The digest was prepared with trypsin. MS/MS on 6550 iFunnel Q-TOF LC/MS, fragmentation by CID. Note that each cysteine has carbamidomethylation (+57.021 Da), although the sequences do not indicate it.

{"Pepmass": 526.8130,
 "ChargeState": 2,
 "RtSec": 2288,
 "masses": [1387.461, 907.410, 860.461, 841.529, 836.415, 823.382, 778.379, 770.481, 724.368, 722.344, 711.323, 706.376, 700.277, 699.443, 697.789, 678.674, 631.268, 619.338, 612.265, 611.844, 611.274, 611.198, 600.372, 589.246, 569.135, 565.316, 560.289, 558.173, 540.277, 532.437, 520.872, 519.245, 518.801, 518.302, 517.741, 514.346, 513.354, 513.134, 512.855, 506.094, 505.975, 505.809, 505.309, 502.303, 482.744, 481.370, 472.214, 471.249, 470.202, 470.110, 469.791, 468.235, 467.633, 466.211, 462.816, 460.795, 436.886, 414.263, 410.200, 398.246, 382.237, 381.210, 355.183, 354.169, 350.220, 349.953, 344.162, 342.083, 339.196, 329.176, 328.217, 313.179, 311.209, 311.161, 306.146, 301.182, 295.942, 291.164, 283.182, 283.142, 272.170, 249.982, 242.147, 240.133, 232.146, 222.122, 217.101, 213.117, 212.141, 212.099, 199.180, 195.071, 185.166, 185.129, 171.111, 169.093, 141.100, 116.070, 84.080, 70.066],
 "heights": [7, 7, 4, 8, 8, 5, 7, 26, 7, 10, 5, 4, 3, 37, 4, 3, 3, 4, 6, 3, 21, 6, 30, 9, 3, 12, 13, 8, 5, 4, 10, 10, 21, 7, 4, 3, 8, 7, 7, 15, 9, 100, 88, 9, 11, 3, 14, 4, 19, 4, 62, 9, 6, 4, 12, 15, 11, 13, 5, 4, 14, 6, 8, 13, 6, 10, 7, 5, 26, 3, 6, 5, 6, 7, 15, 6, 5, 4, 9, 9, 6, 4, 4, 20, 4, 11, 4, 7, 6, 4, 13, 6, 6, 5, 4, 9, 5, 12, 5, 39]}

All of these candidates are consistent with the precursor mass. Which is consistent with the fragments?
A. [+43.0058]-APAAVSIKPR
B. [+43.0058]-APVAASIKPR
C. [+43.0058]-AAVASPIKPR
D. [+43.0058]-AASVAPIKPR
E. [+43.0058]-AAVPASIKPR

The answer is A, [+43.0058]-APAAVSIKPR.

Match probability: 90%
Annotated peaks: 70.066 P immonium, 84.080 K-17 immonium, 212.099 b2, 240.133 int PAA, 242.147 int AAV, 272.170 y2, 283.142 b3, 460.795 y9-18^2, 469.791 y9^2, 513.354 y4, 518.302 parent-17^2, 540.277 b6, 600.372 y5, 699.443 y6, 770.481 y7, 841.529 y8